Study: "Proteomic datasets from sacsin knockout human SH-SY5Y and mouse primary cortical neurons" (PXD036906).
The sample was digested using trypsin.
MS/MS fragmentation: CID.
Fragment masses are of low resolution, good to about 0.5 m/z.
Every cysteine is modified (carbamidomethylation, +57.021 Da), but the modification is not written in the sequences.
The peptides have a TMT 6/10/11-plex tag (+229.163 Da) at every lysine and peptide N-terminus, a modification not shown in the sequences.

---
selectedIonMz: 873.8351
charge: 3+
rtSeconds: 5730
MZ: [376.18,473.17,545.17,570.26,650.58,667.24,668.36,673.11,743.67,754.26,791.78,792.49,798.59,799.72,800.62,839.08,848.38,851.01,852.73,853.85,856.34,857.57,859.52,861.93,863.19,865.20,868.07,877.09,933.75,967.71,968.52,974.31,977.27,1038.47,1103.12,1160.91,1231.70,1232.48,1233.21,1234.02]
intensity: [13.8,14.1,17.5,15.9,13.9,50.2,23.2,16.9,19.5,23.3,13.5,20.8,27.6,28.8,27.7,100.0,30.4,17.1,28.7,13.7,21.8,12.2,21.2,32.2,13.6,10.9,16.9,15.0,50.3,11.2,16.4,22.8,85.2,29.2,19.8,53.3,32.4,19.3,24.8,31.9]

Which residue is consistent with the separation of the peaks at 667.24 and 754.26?
The gap comes to 87.02. The residue that fits is serine (S), residue mass 87.03.

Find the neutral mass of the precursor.
The expression (m/z − 1.00728) × 3 evaluates to 2618.483 Da.

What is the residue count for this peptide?
It has 19 residues.

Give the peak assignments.
376.18 y1; 473.17 y2; 570.26 y3; 667.24 y4; 754.26 y5; 974.31 y16^2+; 1103.12 y18^2+; 545.17 b2; 673.11 b3; 791.78 b11^2+; 848.38 b12^2+; 877.09 b13^2+; 933.75 b14^2+; 977.27 b15^2+; 1038.47 b7-NH3 or y17^2+; 668.36 y4 isotope

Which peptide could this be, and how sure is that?
WEQPLTALREELGISPPPK
Match probability: 99%

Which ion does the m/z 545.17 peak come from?
The ion at m/z 545.17 is b2, corresponding to the first 2 residues (WE), charge 1+.

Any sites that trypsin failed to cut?
Count: 1. Location: after R9.

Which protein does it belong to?
Ubiquinone biosynthesis protein COQ4 homolog, mitochondrial (Coq4, Q8BGB8), residues 242 to 260.